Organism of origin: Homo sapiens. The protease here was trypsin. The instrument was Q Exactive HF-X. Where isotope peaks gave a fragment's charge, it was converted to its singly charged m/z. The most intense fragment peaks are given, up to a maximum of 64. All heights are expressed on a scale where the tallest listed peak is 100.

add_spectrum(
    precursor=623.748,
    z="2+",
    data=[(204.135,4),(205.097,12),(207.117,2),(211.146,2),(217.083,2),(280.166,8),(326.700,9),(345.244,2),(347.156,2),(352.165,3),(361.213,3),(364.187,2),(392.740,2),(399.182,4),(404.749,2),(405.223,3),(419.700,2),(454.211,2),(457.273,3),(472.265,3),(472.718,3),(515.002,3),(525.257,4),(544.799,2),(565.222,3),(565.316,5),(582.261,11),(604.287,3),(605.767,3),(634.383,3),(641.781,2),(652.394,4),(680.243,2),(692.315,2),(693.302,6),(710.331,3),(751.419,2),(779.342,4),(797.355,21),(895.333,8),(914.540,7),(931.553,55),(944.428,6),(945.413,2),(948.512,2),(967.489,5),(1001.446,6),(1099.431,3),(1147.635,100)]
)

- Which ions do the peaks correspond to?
  204.135 y2+ +GK
565.222 y5+ +S[Phospho]GH
680.243 y6+ +D
895.333 y8+ +SQ
1099.431 y10+ +GF
205.097 b2+ +FG
352.165 b3+ +F
582.261 y6-H3PO4+
710.331 y7-H3PO4+
797.355 y8-H3PO4+
399.182 y8-H3PO4++
944.428 y9-H3PO4+
472.718 y9-H3PO4++
1001.446 y10-H3PO4+

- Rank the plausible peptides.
  FGFSQDS[Phospho]GHGK - 99%

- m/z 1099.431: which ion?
  m/z 1099.431 is y10+: the last 10 residues (GFSQDSGHGK), charge 1+.

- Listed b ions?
  b2 and b3.

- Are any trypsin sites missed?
  Count: 0.